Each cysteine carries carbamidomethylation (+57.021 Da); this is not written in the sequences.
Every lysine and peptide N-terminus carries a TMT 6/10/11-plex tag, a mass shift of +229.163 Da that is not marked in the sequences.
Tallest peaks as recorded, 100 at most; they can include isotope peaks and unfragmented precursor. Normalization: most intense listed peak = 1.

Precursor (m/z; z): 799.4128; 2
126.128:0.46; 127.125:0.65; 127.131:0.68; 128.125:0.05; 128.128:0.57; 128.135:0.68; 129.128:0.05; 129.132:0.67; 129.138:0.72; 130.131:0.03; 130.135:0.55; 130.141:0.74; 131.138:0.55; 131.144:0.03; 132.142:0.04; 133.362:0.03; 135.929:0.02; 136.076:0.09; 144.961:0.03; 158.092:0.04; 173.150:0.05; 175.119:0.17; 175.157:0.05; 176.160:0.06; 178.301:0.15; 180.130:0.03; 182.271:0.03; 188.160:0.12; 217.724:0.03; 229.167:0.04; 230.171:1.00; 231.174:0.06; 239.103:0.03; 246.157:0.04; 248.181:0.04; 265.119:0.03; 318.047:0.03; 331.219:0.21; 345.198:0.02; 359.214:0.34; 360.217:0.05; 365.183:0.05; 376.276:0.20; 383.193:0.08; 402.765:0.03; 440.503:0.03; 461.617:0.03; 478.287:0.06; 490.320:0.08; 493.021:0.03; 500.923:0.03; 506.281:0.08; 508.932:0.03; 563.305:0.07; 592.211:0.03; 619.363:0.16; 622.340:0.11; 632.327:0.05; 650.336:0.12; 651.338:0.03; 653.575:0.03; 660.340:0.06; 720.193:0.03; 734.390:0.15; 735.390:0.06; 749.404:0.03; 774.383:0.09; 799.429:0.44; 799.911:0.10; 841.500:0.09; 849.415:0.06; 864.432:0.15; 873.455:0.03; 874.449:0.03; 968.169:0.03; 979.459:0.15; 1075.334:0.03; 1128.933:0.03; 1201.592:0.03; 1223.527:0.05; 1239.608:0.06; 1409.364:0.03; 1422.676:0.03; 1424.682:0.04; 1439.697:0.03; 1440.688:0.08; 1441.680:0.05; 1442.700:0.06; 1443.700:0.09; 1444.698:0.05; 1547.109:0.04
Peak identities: 230.171 is intact tag; 130.141 is tag reporter; 129.138 is tag reporter; 127.131 is tag reporter; 128.135 is tag reporter; 129.132 is tag reporter; 127.125 is tag reporter; 128.128 is tag reporter; 130.135 is tag reporter; 131.138 is tag reporter; 126.128 is tag reporter; 359.214 is b1; 331.219 is a1; 376.276 is y1; 619.363 is y3; 979.459 is b7; 864.432 is b6; 734.390 is y4; 650.336 is b4; 622.340 is a4; 490.320 is y2; 506.281 is b2; 563.305 is b3; 231.174 is intact tag M+1; 1239.608 is y9; 735.390 is y4 M+1; 849.415 is y5; 478.287 is a2; 129.128 is tag reporter; 128.125 is tag reporter; 360.217 is b1 M+1; 632.327 is b4-H2O; 132.142 is tag reporter M+1; 651.338 is b4 M+1; 131.144 is tag reporter; 749.404 is b5; 130.131 is tag reporter
Shortlist: {"EFGSVDDENK": "99%"}
Formula: C63[13C]8H110N14[15N]2O25 | Cleavages seen: 9 of 9 | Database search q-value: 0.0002 | Precursor neutral mass: 1596.811 Da

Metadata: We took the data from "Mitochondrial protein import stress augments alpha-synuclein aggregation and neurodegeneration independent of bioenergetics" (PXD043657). The sample under study is from Mus musculus. The sample: material: spinal cord, Triton X-100 insoluble fraction; extract: 0.5% Triton X-100 insoluble fraction. Digestion enzyme: trypsin. Instrument of acquisition: Orbitrap Fusion Lumos.